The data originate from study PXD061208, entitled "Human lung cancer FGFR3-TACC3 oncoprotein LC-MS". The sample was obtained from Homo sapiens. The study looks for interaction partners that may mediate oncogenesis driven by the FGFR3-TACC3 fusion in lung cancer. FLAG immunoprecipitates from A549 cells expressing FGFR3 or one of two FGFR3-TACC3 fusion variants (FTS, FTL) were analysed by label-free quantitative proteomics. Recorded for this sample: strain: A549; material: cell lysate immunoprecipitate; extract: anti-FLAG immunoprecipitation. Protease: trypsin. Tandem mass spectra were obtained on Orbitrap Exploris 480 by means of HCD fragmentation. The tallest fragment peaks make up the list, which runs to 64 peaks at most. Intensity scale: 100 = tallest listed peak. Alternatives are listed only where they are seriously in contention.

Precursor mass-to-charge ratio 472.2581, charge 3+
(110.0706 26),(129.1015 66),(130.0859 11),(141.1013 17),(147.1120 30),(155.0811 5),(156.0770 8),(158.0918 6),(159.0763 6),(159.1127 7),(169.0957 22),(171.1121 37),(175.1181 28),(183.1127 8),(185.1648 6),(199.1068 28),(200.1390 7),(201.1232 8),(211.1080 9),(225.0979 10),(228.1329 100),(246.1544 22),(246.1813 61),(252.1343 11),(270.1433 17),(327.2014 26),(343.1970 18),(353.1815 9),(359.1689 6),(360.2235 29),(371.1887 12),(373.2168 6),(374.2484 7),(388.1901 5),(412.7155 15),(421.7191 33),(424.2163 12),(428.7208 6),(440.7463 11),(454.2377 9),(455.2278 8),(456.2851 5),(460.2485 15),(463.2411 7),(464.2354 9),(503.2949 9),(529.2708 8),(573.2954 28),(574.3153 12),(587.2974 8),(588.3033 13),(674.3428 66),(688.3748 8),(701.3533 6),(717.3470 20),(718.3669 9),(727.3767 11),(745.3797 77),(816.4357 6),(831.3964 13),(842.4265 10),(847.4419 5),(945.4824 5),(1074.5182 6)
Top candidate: KLVEEQNAEKAR
Confidence: very likely, 90%
Modified residues: none
Chemical formula: C59H103N19O21
Monoisotopic mass: 1413.7576 Da
Mass error: -3.6 ppm
Matched intensity: 12%
Protein: DnaJ homolog subfamily C member 21 (DNAJC21, Q5F1R6)
Protein positions: 222-233
Taxon: Homo sapiens
Stretches of unproven order: K1-L2, N7-A8
Peak labels: y1 175.1181 | y2 246.1544 | b7-NH3^2 412.7155 | y8-H2O^2 464.2354 | y4 503.2949 | y6 688.3748 | y10^2 587.2974 | y3 374.2484 | y1-NH3 158.0918 | y9 1074.5182 | y7 816.4357 | y8 945.4824